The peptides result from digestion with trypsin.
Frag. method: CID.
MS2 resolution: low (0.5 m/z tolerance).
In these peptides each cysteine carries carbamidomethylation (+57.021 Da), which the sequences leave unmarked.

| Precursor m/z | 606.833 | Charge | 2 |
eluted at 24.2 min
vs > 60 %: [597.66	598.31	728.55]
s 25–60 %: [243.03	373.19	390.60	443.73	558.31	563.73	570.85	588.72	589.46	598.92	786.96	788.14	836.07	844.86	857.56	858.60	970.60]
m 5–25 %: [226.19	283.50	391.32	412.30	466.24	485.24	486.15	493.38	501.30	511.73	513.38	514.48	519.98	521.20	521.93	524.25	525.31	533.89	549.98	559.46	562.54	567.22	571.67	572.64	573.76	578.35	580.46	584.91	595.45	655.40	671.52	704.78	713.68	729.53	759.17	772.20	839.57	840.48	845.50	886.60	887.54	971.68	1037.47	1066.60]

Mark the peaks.
598.31 is precursor-H2O++, 728.55 is y7, 373.19 is y3, 857.56 is y8, 558.31 is y5, 970.60 is y9, 243.03 is b3, 858.60 is y8 iso1, 971.68 is y9 iso1, 729.53 is y7 iso1, 671.52 is y6, 655.40 is b7, 524.25 is b6-H2O, 485.24 is b5, 226.19 is b3-NH3, 840.48 is b9, 559.46 is y5 iso1, 501.30 is y4, 1066.60 is b11, 549.98 is y11++

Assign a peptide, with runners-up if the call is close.
NGALEGIGKPEK
Probability: 99%

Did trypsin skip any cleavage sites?
No site was missed.

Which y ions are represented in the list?
y3, y4, y5, y6, y7, y8, y9 and y11.

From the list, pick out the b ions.
b3, b5, b7, b9 and b11.

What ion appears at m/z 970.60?
The signal at m/z 970.60 is annotated y9: the last 9 residues (LEGIGKPEK), charge 1+.